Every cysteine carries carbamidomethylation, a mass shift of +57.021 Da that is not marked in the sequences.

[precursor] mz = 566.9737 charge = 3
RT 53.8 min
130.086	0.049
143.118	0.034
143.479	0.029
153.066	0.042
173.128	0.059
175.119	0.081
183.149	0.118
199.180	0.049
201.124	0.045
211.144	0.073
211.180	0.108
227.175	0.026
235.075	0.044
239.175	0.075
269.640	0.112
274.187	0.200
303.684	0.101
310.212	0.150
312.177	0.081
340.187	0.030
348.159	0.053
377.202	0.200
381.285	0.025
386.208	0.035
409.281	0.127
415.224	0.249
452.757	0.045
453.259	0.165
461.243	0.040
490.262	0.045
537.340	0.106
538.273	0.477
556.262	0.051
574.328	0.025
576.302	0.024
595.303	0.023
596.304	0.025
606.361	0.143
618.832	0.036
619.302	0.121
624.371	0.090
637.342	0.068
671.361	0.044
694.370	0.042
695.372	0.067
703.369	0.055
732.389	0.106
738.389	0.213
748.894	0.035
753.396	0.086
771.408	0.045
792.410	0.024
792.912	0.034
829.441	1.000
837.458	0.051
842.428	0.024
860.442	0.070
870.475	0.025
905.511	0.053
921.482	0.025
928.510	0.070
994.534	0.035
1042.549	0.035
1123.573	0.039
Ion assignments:
  175.119 y1
  274.187 y2
  490.262 y4
  619.302 y5
  732.389 y6
  829.441 y7
  415.224 y7 2+
  928.510 y8
  538.273 y9 2+
  239.175 b2
  310.212 b3
  409.281 b4
  537.340 b5
  624.371 b6
  771.408 b7
  870.475 b8
  606.361 b6-H2O
  753.396 b7-H2O
  211.180 a2
  381.285 a4
  183.149 internal PL-CO
  211.144 internal PL
  235.075 internal SM[+15.9949]
  340.187 internal PLE
  556.262 internal PLETD
Peptide: [+26.0157]-LVAVQSM[+15.9949]VPLETDVR
Reliability: 0.85
Other possibilities: something unlisted, 0.15
Modifications: an acetaldehyde adduct on the N-terminus and oxidation on M7
Explained intensity: 62%
Bonds covered: 12 of 14
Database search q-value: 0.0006
Source protein: Condensin complex subunit capg-1 (capg-1, G5EFJ4)
Species: Caenorhabditis elegans
Measured neutral mass: 1697.899 Da
Order not shown by the fragments: L1-V2, T12-D13

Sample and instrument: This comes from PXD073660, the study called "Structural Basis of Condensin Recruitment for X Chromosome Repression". The biological material was derived from Caenorhabditis elegans. Sample details: treatment: BS3 cross-linking; dose: 0.5 mM BS3; extract: in-gel trypsin digest of cross-linked bands. Peptides were generated by digestion with trypsin. Measurements were performed with Orbitrap Ascend as the instrument.